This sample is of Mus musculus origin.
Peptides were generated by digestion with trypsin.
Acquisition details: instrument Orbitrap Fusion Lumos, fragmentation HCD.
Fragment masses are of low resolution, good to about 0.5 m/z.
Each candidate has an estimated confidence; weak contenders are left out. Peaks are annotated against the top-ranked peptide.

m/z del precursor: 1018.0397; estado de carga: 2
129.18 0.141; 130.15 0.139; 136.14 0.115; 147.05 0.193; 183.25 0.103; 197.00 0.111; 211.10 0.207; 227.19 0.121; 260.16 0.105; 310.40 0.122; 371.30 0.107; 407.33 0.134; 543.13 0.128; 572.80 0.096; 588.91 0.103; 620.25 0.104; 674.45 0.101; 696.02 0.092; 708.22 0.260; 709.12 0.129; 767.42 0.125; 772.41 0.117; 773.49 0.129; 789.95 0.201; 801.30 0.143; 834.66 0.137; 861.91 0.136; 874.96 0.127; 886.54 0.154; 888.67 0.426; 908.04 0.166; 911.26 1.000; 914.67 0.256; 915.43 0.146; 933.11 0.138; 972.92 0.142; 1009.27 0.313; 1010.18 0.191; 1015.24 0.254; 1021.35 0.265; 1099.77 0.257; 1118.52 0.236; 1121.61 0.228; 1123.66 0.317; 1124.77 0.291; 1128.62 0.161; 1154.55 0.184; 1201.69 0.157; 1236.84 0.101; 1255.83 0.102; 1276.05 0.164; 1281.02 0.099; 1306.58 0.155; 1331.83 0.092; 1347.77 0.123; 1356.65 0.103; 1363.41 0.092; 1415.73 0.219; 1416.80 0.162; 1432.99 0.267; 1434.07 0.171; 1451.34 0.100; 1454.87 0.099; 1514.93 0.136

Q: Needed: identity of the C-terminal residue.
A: Lysine, symbol K.

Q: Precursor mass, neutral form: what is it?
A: The calculation (m/z − 1.00728) × 2 returns 2034.065 Da.

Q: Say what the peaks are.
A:
- 147.05: y1
- 260.16: y2
- 407.33: y3
- 620.25: y5
- 1121.61: y10
- 789.95: y14(2+)
- 911.26: y16(2+)
- 1128.62: b10
- 1415.73: b13
- 888.67: b16(2+)
- 129.18: y1-H2O
- 197.00: b2-H2O
- 886.54: a8
- 1201.69: a11
- 1009.27: p-H2O(2+)
- 1416.80: b13 M+1

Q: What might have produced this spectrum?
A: VDLESRVDTLTGEVNFLK 0.99

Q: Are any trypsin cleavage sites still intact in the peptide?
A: 1 in total, after R6.

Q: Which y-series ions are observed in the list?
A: y1, y2, y3, y5, y10, y14 and y16.